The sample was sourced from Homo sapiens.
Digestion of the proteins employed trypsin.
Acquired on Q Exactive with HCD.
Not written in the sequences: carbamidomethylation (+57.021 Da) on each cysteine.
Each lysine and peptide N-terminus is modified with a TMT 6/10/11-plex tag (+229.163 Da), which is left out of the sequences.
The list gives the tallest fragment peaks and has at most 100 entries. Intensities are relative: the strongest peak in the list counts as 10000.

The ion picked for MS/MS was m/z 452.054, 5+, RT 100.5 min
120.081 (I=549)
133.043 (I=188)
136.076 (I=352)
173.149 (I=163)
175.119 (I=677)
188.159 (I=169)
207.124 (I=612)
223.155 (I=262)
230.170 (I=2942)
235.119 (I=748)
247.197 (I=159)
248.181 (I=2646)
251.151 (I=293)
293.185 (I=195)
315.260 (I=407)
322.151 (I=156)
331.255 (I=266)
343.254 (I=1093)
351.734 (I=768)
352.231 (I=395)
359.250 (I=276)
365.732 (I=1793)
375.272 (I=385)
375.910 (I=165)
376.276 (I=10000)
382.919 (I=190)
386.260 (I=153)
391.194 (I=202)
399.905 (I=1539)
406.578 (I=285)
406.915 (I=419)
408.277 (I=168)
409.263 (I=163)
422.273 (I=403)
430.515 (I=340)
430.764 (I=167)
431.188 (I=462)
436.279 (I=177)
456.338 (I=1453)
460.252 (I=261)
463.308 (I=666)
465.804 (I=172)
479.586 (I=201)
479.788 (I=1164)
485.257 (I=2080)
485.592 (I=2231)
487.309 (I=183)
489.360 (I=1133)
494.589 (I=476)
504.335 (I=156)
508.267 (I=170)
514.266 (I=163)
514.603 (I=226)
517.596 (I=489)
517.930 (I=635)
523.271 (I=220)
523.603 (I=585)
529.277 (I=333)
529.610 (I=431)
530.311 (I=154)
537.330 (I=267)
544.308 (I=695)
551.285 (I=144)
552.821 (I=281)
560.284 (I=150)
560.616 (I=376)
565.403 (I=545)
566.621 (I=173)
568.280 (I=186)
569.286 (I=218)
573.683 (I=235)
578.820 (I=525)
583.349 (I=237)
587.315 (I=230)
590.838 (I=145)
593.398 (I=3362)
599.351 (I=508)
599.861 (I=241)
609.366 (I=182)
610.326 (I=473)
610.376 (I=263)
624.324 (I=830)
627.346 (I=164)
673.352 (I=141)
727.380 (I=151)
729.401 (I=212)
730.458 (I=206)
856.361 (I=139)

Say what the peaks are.
376.276 = y1+ +K; 489.360 = y2+ +L; 343.254 = b1+ +I; 456.338 = b2+ +I; 593.398 = b3+ +H; 730.458 = b4+ +H; 365.732 = b4++; 422.273 = b5++ +L; 479.788 = b6++ +D; 544.308 = b7++ +E; 624.324 = b8++ +C; 494.589 = b10+++ +PH; 523.603 = b11+++ +S; 359.250 = y1-NH3+; 315.260 = a1+; 565.403 = a3+; 207.124 = internal PH-CO; 223.155 = internal IH-CO; 235.119 = internal PH; 251.151 = internal IH; 322.151 = internal PHS; 133.043 = imm C(cam); 230.170 = cleaved tag

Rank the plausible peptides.
IIHHLDECPHSQALK, 0.99

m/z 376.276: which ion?
Ion y1+ is the peak at m/z 376.276: the last residue (K), charge 1+.